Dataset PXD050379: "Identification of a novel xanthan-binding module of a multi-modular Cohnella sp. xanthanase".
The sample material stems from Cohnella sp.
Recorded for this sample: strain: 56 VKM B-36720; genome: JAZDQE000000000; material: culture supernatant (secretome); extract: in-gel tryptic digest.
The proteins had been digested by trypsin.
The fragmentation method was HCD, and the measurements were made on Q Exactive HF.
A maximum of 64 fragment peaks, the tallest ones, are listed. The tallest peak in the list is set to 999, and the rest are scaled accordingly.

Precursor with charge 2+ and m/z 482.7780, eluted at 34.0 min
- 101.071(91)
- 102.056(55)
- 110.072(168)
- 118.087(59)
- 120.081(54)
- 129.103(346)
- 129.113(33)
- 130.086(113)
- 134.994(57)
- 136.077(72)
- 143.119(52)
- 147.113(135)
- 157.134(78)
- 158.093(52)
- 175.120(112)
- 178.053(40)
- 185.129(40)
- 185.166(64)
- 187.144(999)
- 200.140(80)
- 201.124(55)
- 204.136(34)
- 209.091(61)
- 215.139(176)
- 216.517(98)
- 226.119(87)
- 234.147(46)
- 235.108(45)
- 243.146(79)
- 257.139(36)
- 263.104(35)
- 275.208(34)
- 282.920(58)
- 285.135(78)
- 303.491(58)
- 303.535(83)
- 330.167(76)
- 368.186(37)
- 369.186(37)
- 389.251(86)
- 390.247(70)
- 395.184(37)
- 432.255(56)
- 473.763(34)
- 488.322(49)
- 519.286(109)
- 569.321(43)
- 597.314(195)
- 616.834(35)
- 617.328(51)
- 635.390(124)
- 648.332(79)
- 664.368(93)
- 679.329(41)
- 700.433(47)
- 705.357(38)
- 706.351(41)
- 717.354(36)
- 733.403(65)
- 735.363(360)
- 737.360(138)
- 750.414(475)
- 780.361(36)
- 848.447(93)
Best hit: TLDFVNKK, probability 99%
Modifications: none
Molecular formula: C44H73N11O13
Intensity explained: 43%
Bonds covered: 7 of 7
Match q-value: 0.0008
Precursor neutral mass: 963.541 Da
Residues the ladder does not order: none
Fragment assignments: 120.081 imm. F | 129.103 y_1-H2O | 130.086 y_1-NH3 | 147.113 y_1 | 187.144 a_2 | 215.139 b_2 | 275.208 y_2 | 330.167 b_3 | 389.251 y_3 | 432.255 y_7++ | 488.322 y_4 | 635.390 y_5 | 750.414 y_6